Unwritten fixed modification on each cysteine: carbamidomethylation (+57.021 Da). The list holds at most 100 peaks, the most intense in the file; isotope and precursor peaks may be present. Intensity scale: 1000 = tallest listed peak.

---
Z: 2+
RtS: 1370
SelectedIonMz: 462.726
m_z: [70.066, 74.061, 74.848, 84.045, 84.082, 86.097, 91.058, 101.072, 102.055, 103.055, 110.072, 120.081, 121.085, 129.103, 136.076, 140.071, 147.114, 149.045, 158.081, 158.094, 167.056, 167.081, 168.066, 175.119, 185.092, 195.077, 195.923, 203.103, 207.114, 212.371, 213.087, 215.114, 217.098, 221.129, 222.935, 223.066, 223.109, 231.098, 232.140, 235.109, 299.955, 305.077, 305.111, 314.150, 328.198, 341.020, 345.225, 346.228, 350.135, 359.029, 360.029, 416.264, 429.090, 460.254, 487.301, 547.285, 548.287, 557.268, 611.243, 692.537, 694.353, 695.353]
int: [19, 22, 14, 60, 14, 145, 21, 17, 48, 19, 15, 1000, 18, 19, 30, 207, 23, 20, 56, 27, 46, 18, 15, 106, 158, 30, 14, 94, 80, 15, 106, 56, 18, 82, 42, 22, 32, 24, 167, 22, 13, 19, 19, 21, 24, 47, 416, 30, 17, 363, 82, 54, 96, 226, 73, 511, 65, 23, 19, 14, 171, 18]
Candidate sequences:
  ETFSDLGR (confidence 0.99)
Modified residues: none; Monoisotopic mass: 923.4349 Da; Matched intensity: 66%; Bond coverage: 6 of 7; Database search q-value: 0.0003; Protein match: BAR domain-containing protein (SMACR_12585, A0A8S9A0N5); Residues: 83-90; Organism: Sordaria macrospora; Measured neutral mass: 923.437 Da
Assignments: 120.081 [imm(F)] | 547.285 [y5] | 345.225 [y3] | 460.254 [y4] | 694.353 [y6] | 232.140 [y2] | 86.097 [imm(L/I)] | 175.119 [y1] | 213.087 [b2-H2O] | 203.103 [a2] | 207.114 [internal FS-CO] | 548.287 [y5 iso1] | 84.045 [imm(E-H2O)] | 215.114 [y2-NH3] | 102.055 [a1] | 346.228 [y3 iso1] | 158.094 [y1-NH3] | 231.098 [b2] | 328.198 [y3-NH3] | 74.061 [imm(T)] | 235.109 [internal FS] | 121.085 [imm(F) iso1] | 217.098 [internal FS-H2O] | 695.353 [y6 iso1] | 350.135 [internal FSD]

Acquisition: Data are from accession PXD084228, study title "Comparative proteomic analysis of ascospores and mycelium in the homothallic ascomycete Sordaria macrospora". The sample material stems from Sordaria macrospora. The sample: genotype: wild type; medium: SWG medium. Digestion of the proteins employed trypsin. Note that the data were acquired on Q Exactive HF with HCD fragmentation.